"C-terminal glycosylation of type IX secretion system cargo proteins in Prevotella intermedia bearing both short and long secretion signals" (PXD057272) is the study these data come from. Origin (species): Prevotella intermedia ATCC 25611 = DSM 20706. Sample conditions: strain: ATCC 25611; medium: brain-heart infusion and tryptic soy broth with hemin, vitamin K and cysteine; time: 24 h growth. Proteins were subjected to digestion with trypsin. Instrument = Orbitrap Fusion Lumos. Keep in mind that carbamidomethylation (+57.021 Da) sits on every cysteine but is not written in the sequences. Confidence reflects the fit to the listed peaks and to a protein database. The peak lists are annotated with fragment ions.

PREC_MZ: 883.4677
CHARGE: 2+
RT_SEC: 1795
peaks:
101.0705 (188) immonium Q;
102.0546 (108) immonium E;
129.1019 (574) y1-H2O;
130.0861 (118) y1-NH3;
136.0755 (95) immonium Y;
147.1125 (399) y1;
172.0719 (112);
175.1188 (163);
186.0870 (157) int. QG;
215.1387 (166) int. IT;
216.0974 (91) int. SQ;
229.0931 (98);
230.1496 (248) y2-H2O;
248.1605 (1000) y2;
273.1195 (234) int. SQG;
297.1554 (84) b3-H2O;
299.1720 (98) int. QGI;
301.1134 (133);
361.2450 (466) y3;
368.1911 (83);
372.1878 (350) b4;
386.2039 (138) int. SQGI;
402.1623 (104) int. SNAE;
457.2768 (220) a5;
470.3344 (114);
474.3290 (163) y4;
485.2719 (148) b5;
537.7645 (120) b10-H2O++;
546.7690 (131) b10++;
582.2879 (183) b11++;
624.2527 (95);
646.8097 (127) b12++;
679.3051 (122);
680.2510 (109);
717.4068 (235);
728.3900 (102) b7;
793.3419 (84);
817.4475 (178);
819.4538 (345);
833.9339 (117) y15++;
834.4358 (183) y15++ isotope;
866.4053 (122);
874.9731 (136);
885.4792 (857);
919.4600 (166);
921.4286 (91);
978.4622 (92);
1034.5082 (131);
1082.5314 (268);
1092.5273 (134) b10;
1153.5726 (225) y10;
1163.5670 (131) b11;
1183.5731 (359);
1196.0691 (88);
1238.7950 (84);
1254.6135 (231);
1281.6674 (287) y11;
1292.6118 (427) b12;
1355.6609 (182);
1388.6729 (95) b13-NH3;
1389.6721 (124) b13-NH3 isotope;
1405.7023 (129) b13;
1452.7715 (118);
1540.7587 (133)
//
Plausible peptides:
  VSQGIKDYSNAEIITK: near certain
Modifications: none
Chemical formula: C77H128N20O27
Precursor error: -2.8 ppm
Explained intensity: 61%
Protein's organism: Prevotella intermedia
Order not fixed by the main ion series: S2-G4, Y8-N10